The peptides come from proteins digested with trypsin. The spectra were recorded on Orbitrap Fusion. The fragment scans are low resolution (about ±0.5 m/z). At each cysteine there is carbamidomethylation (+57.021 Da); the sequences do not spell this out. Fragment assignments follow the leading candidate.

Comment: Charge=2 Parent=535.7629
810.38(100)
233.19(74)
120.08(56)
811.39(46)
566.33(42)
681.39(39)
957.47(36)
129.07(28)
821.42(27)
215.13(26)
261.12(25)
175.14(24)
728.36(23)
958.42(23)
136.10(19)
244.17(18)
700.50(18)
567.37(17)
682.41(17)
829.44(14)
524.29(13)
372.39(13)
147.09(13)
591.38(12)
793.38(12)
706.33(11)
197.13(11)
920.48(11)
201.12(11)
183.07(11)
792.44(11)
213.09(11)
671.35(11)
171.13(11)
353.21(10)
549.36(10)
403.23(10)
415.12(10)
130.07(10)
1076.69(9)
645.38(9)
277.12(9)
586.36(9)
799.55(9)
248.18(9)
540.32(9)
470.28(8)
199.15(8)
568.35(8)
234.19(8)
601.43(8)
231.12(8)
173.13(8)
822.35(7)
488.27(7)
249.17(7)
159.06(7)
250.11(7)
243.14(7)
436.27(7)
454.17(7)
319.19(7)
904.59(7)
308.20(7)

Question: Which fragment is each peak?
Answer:
- 120.08: imm F
- 136.10: imm Y
- 175.14: y1
- 233.19: a2
- 243.14: b2-H2O
- 261.12: b2
- 403.23: y3
- 488.27: b4-NH3
- 566.33: y4
- 567.37: y4 M+1
- 681.39: y5
- 682.41: y5 M+1
- 793.38: y6-NH3
- 810.38: y6
- 811.39: y6 M+1
- 957.47: y7
- 958.42: y7 M+1

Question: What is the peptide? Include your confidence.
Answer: LFEDYLDR (very strong, 99%)